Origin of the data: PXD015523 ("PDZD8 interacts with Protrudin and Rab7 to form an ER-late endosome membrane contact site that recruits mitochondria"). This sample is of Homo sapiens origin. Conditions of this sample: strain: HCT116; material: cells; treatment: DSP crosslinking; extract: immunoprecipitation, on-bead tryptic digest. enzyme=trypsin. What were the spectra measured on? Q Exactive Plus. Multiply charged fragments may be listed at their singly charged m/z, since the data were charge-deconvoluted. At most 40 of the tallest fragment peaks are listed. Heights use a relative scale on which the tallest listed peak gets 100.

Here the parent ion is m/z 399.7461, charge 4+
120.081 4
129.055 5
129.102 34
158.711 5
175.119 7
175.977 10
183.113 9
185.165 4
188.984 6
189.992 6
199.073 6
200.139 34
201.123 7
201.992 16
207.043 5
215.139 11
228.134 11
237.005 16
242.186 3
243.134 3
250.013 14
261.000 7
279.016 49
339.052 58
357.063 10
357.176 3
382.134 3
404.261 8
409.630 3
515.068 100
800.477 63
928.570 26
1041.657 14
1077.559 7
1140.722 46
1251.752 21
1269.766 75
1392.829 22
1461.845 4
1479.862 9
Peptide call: VNLEVIKPWITKR (prob. 99%)
PTMs: none
Formula: C75H126N20O18
Theoretical neutral mass: 1594.9559 Da
Error: -0.4 ppm
Bond coverage: 7 of 12
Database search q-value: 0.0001
Source protein: Serine/arginine repetitive matrix protein 1 (SRRM1, Q8IYB3)
Order taken from the database: V1-L3, P8-I10, T11-K12
Fragment assignments:
175.12	y1
357.18	int NLE
404.26	y3
800.48	y6
928.57	y7
1041.66	y8
1140.72	y9
1251.75	y10-18
1269.77	y10
1479.86	y12-17